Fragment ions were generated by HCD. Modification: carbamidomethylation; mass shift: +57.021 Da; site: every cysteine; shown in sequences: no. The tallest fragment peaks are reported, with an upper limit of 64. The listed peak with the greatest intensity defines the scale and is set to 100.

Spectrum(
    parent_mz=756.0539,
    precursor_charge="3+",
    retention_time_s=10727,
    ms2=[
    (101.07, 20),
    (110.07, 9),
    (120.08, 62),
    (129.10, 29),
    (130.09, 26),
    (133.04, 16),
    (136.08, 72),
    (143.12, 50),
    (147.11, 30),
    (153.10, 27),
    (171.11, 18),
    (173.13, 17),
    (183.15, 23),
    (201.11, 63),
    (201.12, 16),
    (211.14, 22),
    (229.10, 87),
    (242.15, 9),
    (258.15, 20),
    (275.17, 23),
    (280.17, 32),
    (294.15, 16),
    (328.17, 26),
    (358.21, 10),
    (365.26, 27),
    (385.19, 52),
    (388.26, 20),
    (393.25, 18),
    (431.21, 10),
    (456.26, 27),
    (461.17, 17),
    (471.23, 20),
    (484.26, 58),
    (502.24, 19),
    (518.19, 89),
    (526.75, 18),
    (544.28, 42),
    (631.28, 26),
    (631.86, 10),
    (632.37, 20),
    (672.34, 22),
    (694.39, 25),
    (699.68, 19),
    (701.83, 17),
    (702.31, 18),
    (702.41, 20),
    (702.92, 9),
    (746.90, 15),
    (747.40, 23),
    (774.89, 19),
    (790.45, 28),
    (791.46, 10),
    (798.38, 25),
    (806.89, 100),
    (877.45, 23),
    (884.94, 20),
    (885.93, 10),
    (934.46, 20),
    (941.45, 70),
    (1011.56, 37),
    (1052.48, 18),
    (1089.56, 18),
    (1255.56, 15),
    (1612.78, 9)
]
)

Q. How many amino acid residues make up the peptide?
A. Residue count: 21.

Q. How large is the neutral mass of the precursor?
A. 2265.140 Da, from (m/z − 1.00728) × 3.

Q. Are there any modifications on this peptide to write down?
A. Yes, the following: oxidation on M20.

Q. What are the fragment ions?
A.
- 147.11: y1 +K
- 294.15: y2 +M[+15.9949]
- 431.21: y3 +H
- 502.24: y4 +A
- 941.45: y8
- 471.23: y8^2+
- 1255.56: y11 +ADQ
- 701.83: y12^2+ +F
- 1612.78: y14 +PL
- 806.89: y14^2+
- 884.94: y16^2+ +GV
- 934.46: y17^2+ +V
- 171.11: b2 +GI
- 129.10: y1-H2O
- 130.09: y1-NH3
- 877.45: y8-CH4SO
- 1052.48: y9-NH3
- 526.75: y9-NH3^2+
- 774.89: y14-CH4SO^2+
- 798.38: y14-NH3^2+
- 153.10: b2-H2O
- 143.12: a2
- 328.17: internal PMV
- 358.21: internal PLF
- 385.19: internal PMVG
- 484.26: internal PMVGV
- 544.28: internal PLFAD
- 672.34: internal PLFADQ
- 101.07: Imm-Q
- 110.07: Imm-H
- 120.08: Imm-F

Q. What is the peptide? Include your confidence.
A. GIPMVGVPLFADQPDNIAHM[+15.9949]K [near certain, 99%]

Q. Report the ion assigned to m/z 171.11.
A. The identity of the m/z 171.11 peak is b2: the first 2 residues (GI), charge 1+.

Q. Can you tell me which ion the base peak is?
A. It is y14^2+ at m/z 806.89: the last 14 residues (PLFADQPDNIAHMK), charge 2+.

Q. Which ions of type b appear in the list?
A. b2.